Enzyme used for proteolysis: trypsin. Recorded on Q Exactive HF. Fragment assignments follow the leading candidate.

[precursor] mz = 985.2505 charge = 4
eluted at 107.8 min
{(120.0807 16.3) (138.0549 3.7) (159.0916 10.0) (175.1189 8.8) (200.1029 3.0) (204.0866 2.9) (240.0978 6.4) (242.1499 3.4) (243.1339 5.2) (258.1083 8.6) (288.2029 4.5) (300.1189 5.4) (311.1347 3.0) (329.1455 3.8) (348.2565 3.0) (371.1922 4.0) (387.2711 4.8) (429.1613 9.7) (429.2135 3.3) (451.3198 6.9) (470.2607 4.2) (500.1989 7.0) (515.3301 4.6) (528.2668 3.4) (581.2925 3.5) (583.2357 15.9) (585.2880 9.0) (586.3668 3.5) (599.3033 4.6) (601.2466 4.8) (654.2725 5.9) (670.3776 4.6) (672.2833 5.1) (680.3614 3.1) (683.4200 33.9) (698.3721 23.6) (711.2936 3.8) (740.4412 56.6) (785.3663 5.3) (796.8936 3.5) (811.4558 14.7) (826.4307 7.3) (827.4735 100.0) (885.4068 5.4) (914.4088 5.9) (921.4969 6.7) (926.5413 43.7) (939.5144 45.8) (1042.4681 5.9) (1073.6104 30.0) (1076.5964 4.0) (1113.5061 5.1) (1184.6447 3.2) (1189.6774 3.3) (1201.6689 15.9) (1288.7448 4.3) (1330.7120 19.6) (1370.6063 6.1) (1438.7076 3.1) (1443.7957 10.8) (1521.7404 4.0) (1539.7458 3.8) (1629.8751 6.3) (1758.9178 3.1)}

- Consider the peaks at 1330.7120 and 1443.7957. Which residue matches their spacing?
  Gap of 113.0837 observed, consistent with residue mass 113.0841 for leucine or isoleucine (L/I).

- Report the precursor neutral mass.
  Neutral mass = 4 × (m/z − 1.00728) = 3936.973 Da.

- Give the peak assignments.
  827.4735 (y8) | 740.4412 (y7) | 939.5144 (b9) | 926.5413 (y9) | 683.4200 (y6) | 1073.6104 (y10) | 698.3721 (b7) | 1330.7120 (y12) | 120.0807 (immonium F) | 1201.6689 (y11) | 811.4558 (b8) | 1443.7957 (y13) | 159.0916 (immonium W) | 429.1613 (internal-PSDE) | 175.1189 (y1) | 258.1083 (internal-EQ) | 500.1989 (internal-PSDEA) | 921.4969 (b9-H2O) | 240.0978 (internal-EQ-H2O) | 1629.8751 (y14) | 300.1189 (internal-PSD) | 243.1339 (internal-LE) | 601.2466 (internal-PSDEAT) | 387.2711 (y3) | 599.3033 (b6) | 670.3776 (a7) | 515.3301 (y4) | 288.2029 (y2) | 470.2607 (b5) | 371.1922 (internal-LEQ) | 1521.7404 (b15-H2O) | 1539.7458 (b15) | 329.1455 (internal-EQA) | 586.3668 (y5) | 581.2925 (b6-H2O) | 242.1499 (internal-LQ) | 429.2135 (internal-EWL) | 1184.6447 (y11-NH3) | 1758.9178 (y15) | 680.3614 (b7-H2O) | 1438.7076 (b14) | 311.1347 (internal-EQA-H2O) | 200.1029 (internal-QA)

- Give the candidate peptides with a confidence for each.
  IGLADEVLQPSDEATALEQAQEWLEQFVSGPAQVIR, probability 0.99

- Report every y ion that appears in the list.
  y1, y2, y3, y4, y5, y6, y7, y8, y9, y10, y11, y12, y13, y14 and y15.

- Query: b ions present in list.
  b5, b6, b7, b8, b9, b14 and b15.

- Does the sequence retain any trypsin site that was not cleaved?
  Count: 0.